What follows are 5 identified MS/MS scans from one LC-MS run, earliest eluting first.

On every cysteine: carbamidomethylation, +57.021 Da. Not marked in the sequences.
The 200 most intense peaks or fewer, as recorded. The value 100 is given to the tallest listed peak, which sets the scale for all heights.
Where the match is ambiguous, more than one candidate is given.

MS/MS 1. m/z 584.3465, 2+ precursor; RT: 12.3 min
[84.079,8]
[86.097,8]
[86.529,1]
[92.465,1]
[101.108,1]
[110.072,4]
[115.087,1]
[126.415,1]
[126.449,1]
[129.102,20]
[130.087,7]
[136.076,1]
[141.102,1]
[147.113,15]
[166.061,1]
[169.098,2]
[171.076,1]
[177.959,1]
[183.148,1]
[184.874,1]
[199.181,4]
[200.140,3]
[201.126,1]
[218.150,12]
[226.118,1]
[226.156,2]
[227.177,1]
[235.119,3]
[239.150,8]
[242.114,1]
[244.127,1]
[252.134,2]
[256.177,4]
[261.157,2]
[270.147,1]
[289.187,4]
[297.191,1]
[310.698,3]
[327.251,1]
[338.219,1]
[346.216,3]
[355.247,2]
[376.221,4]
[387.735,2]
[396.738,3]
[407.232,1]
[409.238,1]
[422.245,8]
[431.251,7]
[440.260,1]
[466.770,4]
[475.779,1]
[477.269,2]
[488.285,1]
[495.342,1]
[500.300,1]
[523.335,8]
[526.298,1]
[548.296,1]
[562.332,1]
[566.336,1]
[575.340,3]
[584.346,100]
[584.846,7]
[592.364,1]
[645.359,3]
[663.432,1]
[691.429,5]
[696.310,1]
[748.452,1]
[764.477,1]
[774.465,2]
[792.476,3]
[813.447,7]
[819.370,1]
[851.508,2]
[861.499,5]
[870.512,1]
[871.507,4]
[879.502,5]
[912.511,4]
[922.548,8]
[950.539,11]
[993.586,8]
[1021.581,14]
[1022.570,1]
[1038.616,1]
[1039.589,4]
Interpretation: VRVPAPATSAAK, probability 99%
Mods: none; Monoisotopic mass: 1166.6772 Da
Assignments: 101.108 imm K, 129.102 y1-18, 130.087 y1-17, 141.102 int PA-28, 147.113 y1, 169.098 int PA, 200.140 y2-18, 201.126 y2-17, 218.150 y2, 239.150 b2-17, 252.134 int PAT-18, 256.177 b2, 270.147 int PAT, 289.187 y3, 310.698 b6^2+, 327.251 a3, 338.219 b3-17, 346.216 b7^2+, 355.247 b3, 376.221 y4, 387.735 b8-18^2+, 396.738 b8^2+, 407.232 y9^2+, 431.251 b9-18^2+, 440.260 b9^2+, 466.770 b10-18^2+, 475.779 b10^2+, 477.269 y5, 495.342 a5, 523.335 b5, 526.298 y11-17^2+, 548.296 y6, 575.340 prec-18^2+, 584.346 prec^2+, 584.846 prec^2+ isotope, 645.359 y7, 663.432 a7, 691.429 b7, 764.477 a8, 774.465 b8-18, 792.476 b8, 813.447 y9, 851.508 a9, 861.499 b9-18, 879.502 b9, 912.511 y10, 922.548 a10, 950.539 b10, 993.586 a11, 1021.581 b11

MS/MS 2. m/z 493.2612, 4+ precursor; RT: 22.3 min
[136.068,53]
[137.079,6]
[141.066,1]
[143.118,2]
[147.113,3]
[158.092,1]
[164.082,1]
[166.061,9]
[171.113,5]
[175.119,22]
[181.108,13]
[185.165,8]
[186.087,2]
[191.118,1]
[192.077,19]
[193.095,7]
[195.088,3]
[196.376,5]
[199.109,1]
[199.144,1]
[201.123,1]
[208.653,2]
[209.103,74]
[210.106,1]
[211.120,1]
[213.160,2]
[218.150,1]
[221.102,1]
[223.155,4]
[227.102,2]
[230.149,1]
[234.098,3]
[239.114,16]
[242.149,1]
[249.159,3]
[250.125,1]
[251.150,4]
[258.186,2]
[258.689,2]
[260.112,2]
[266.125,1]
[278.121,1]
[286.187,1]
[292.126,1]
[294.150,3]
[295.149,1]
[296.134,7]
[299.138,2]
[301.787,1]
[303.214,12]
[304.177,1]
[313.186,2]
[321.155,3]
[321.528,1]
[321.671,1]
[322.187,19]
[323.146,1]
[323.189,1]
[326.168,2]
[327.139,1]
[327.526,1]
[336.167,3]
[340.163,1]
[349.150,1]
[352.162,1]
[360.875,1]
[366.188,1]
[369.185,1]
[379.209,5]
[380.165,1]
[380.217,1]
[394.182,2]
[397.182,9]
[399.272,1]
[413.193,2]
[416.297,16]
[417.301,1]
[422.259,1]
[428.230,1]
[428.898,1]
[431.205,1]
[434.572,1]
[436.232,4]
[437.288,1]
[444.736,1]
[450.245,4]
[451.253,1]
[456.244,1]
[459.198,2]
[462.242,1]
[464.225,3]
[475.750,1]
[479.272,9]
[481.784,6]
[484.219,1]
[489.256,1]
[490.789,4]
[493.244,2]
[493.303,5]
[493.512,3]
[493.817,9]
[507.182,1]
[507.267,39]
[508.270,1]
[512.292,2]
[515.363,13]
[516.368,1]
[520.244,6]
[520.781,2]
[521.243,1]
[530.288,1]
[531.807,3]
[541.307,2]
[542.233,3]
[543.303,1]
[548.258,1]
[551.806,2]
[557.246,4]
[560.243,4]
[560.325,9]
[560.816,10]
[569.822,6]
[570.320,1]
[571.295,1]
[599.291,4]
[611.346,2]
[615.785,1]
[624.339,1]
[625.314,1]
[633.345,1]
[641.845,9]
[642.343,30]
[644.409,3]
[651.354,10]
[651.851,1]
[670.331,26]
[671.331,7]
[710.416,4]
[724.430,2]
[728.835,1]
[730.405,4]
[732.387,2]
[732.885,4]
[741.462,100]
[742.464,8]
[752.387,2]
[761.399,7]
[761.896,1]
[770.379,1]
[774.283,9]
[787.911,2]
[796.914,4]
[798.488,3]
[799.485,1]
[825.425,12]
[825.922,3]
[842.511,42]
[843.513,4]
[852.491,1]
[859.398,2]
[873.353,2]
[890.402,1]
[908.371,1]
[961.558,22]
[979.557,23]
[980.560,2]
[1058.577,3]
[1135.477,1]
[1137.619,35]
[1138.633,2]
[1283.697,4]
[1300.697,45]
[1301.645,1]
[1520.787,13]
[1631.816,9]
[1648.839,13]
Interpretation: AHIGAGYYGTHTPEVIKR, probability 99%
Mods: none; Monoisotopic mass: 1969.0170 Da
Assignments: 143.118 int IG-28, 158.092 y1-17, 171.113 int IG, 175.119 y1, 181.108 a2, 185.165 int VI-28, 186.087 int GAG, 199.109 int TP, 208.653 y3^2+, 209.103 b2, 210.106 b2 isotope, 211.120 int TH-28, 213.160 int VI, 221.102 int TH-18, 223.155 int HI-28, 227.102 int PE, 239.114 int TH, 242.149 int IGA, 251.150 int HI, 258.186 y4^2+, 286.187 y2-17, 292.126 int AGY, 296.134 int GTH, 303.214 y2, 304.177 b3-18, 322.187 b3, 323.189 b3 isotope, 326.168 int PEV, 336.167 int HTP, 340.163 int THT, 349.150 int GAGY, 360.875 y9^3+, 379.209 b4, 397.182 int GTHT, 399.272 y3-17, 416.297 y3, 417.301 y3 isotope, 450.245 b5, 451.253 b5 isotope, 459.198 int YGTH, 479.272 a6, 489.256 b6-18, 507.267 b6, 508.270 b6 isotope, 515.363 y4, 516.368 y4 isotope, 531.807 y9-18^2+, 641.845 y11-18^2+, 642.343 y11-17^2+, 644.409 y5, 670.331 b7, 671.331 b7 isotope, 724.430 y6-17, 732.387 y12^2+, 741.462 y6, 742.464 y6 isotope, 752.387 y13-17^2+, 787.911 y14-17^2+, 842.511 y7, 843.513 y7 isotope, 961.558 y8-18, 979.557 y8, 980.560 y8 isotope, 1300.697 y11, 1520.787 y13, 1631.816 y15-17, 1648.839 y15

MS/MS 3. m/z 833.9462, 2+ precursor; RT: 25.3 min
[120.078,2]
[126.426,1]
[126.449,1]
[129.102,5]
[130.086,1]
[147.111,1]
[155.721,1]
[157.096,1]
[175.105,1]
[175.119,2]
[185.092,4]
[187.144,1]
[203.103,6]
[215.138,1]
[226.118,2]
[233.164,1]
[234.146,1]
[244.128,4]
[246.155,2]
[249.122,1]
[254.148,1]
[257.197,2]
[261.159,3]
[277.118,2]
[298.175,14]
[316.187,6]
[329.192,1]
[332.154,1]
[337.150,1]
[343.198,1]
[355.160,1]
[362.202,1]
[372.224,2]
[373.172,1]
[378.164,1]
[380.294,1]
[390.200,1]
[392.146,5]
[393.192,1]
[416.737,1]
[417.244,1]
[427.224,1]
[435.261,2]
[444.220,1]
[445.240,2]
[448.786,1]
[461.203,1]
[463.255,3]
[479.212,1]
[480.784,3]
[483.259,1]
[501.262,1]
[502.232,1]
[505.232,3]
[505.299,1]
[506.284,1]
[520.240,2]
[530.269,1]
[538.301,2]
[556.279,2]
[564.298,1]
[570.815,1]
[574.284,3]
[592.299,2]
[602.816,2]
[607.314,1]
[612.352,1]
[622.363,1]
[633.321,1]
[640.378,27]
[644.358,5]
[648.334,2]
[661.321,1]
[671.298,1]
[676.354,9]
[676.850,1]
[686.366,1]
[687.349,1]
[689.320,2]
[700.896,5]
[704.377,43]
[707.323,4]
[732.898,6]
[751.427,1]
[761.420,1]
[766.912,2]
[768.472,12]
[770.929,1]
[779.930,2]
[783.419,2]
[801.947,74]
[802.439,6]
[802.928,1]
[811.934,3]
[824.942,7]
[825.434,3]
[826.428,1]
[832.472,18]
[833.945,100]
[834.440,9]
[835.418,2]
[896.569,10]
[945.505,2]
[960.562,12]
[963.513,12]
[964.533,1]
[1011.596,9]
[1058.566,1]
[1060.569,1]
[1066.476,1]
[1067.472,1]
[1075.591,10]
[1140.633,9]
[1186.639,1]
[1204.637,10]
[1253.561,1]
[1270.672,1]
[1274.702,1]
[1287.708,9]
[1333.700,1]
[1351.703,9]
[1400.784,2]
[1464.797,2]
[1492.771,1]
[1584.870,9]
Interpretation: TTIFEDKKPTLM[Oxidation]AR, probability 99%
Mods: oxidation on M12; Monoisotopic mass: 1665.8760 Da
Assignments: 120.078 imm F, 175.105 a2, 175.119 y1, 185.092 b2-18, 187.144 int TI-28, 203.103 b2, 215.138 int TI, 233.164 int IF-28, 244.128 int DK, 246.155 y2, 249.122 int FE-28, 257.197 int KK, 261.159 int IF, 277.118 int FE, 298.175 b3-18, 316.187 b3, 329.192 y3-64, 355.160 int EDK-18, 372.224 int DKK, 373.172 int EDK, 390.200 int IFE, 392.146 int FED, 393.192 y3, 416.737 y7^2+, 435.261 a4, 445.240 b4-18, 448.786 y8-64^2+, 463.255 b4, 480.784 y8^2+, 505.232 int IFED, 520.240 int FEDK, 538.301 y9^2+, 564.298 a5, 574.284 b5-18, 592.299 b5, 602.816 y10^2+, 607.314 y5, 640.378 y6-64, 644.358 y11-64^2+, 676.354 y11^2+, 676.850 y11^2+ isotope, 686.366 y6-18, 687.349 y6-17, 689.320 b6-18, 700.896 y12-64^2+, 704.377 y6, 707.323 b6, 732.898 y12^2+, 768.472 y7-64, 783.419 y13^2+, 801.947 prec-64^2+, 824.942 prec-18^2+, 825.434 prec-17^2+, 833.945 prec^2+, 834.440 prec^2+ isotope, 896.569 y8-64, 945.505 b8-18, 960.562 y8, 963.513 b8, 1011.596 y9-64, 1058.566 y9-17, 1060.569 b9, 1075.591 y9, 1140.633 y10-64, 1204.637 y10, 1274.702 b11, 1287.708 y11-64, 1333.700 y11-18, 1351.703 y11, 1400.784 y12-64, 1464.797 y12, 1492.771 b13

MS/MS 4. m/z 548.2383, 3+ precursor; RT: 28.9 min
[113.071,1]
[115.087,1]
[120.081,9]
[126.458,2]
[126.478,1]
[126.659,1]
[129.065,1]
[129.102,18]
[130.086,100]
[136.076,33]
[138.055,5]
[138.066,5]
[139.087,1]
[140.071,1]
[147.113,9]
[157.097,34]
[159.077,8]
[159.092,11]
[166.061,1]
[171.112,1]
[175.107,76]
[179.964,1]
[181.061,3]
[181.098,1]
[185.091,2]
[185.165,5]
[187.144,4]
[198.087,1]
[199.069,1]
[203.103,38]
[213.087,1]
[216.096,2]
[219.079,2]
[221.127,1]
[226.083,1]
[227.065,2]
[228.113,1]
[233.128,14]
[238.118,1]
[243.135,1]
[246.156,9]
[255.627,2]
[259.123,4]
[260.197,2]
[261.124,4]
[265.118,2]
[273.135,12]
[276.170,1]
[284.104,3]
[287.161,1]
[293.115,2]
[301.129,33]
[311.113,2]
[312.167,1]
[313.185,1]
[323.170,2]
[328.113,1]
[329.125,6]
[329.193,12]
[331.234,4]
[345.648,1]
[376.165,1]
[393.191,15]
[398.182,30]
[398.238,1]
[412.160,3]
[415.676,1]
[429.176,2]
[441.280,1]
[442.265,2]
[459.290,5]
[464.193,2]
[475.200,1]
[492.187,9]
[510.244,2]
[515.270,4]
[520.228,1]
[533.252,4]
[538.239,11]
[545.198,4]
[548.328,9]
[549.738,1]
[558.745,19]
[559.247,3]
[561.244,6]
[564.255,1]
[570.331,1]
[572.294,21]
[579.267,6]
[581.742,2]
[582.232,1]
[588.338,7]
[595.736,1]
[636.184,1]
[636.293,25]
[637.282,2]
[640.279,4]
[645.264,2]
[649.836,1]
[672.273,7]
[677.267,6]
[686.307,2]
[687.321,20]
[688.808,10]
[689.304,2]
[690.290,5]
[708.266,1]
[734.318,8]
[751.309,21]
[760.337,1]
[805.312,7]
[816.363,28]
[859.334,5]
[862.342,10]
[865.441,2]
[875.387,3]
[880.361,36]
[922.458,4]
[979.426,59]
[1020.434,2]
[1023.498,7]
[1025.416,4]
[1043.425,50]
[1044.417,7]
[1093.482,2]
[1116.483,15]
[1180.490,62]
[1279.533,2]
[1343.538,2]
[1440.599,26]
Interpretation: TTPYHYEDGWM[Oxidation]AR, probability 99%
Mods: oxidation on M11; Monoisotopic mass: 1641.6882 Da
Assignments: 136.076 imm Y, 159.092 imm W, 175.107 a2, 185.091 b2-18, 203.103 b2, 219.079 int M[Oxidation]A, 233.128 int PY-28, 246.156 y2, 261.124 int PY, 265.118 int YE-28, 273.135 int YH-28, 293.115 int YE, 301.129 int YH, 329.193 y3-64, 376.165 y6^2+, 393.191 y3, 398.182 int PYH, 464.193 int YHY, 515.270 y4-64, 545.198 int HYED, 561.244 int PYHY, 572.294 y5-64, 579.267 y4, 581.742 y9-18^2+, 582.232 y9-17^2+, 636.293 y5, 640.279 y10-64^2+, 672.273 y10^2+, 687.321 y6-64, 690.290 int PYHYE, 805.312 int PYHYED, 816.363 y7-64, 880.361 y7, 979.426 y8-64, 1025.416 y8-18, 1043.425 y8, 1116.483 y9-64, 1180.490 y9, 1343.538 y10, 1440.599 y11
Probable second peptide in the scan: QDTFKTGNYEQALK, charge 3, m/z 548.27; its peaks: 147.113 y1, 260.197 y2, 331.234 y3, 459.290 y4, 588.338 y5, 865.441 y7, 922.458 y8

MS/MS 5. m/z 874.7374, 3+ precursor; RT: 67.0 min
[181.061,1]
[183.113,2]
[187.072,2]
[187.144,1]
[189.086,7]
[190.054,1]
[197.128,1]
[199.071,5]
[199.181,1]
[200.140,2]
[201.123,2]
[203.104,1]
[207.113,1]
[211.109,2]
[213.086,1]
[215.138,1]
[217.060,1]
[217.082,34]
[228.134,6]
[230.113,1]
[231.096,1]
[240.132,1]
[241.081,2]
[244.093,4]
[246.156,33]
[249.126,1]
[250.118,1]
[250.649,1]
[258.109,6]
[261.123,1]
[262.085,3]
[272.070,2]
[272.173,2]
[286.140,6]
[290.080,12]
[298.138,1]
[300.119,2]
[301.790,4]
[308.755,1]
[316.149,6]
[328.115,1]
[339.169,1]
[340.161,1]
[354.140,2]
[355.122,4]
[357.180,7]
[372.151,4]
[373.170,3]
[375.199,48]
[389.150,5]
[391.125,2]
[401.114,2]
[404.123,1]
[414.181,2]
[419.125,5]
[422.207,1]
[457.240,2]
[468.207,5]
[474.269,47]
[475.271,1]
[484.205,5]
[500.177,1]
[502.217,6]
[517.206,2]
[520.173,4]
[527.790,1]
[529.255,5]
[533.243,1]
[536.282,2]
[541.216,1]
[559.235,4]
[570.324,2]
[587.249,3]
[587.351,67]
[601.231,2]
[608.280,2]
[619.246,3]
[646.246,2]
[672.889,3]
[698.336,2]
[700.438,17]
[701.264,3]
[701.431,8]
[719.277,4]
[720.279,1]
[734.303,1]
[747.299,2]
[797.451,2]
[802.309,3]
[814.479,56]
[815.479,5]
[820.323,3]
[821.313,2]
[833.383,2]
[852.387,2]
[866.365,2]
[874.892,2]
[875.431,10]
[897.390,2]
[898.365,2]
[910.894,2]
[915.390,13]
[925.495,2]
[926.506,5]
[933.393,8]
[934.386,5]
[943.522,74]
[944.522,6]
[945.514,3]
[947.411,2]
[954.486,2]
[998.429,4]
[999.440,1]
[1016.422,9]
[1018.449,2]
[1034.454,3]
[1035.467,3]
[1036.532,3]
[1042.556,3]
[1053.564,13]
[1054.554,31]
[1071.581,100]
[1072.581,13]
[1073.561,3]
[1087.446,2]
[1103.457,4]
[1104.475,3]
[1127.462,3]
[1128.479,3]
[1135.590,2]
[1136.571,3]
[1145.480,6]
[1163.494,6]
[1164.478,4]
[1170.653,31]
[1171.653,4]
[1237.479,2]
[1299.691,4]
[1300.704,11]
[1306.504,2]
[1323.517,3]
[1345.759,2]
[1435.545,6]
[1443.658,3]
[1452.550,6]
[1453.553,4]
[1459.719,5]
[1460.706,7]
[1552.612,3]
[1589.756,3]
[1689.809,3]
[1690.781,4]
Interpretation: SEVGEGCTLTECEVQENLLVEAR, probability 99%
Mods: only the fixed ones; Monoisotopic mass: 2621.1949 Da
Assignments: 187.072 int GE, 187.144 int TL-28, 189.086 a2, 197.128 int TL-18, 199.071 b2-18, 200.140 int VQ-28, 203.104 int TE-28, 213.086 int TE-18, 215.138 int TL, 217.082 b2, 228.134 int VQ, 230.113 int QE-28, 231.096 int TE, 244.093 int EN, 246.156 y2, 258.109 int QE, 262.085 int CT, 272.070 int EC-18, 286.140 int EVG, 290.080 int EC, 298.138 b3-18, 316.149 b3, 339.169 int EVQ-18, 354.140 int QEN-18, 357.180 int EVQ, 372.151 int QEN, 373.170 b4, 375.199 y3, 389.150 int CEV, 401.114 int ECE-18, 404.123 int GEGC, 419.125 int ECE, 457.240 y4-17, 474.269 y4, 475.271 y4 isotope, 484.205 b5-18, 502.217 b5, 517.206 int CEVQ, 520.173 int TECE, 559.235 b6, 570.324 y5-17, 587.351 y5, 700.438 y6, 701.264 b7-18, 719.277 b7, 720.279 b7 isotope, 797.451 y7-17, 802.309 b8-18, 814.479 y7, 815.479 y7 isotope, 820.323 b8, 915.390 b9-18, 926.506 y8-17, 933.393 b9, 943.522 y8, 944.522 y8 isotope, 1016.422 b10-18, 1034.454 b10, 1053.564 y9-18, 1054.554 y9-17, 1071.581 y9, 1072.581 y9 isotope, 1145.480 b11-18, 1163.494 b11, 1170.653 y10, 1171.653 y10 isotope, 1299.691 y11, 1323.517 b12, 1452.550 b13, 1453.553 b13 isotope, 1459.719 y12, 1689.809 y14

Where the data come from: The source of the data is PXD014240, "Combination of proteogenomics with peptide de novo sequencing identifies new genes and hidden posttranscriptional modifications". This sample is of Sordaria macrospora origin. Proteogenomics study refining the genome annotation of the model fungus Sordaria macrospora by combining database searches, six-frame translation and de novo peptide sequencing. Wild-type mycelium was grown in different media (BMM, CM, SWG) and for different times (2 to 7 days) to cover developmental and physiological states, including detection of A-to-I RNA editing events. Experimental condition: strain: R19027 (wild type); genotype: wild type; genome: PRJNA391581; material: mycelium; time: 7 days; medium: BMM liquid medium; method: trypsin digestion, pH 8. The protein sample was treated with trypsin for digestion.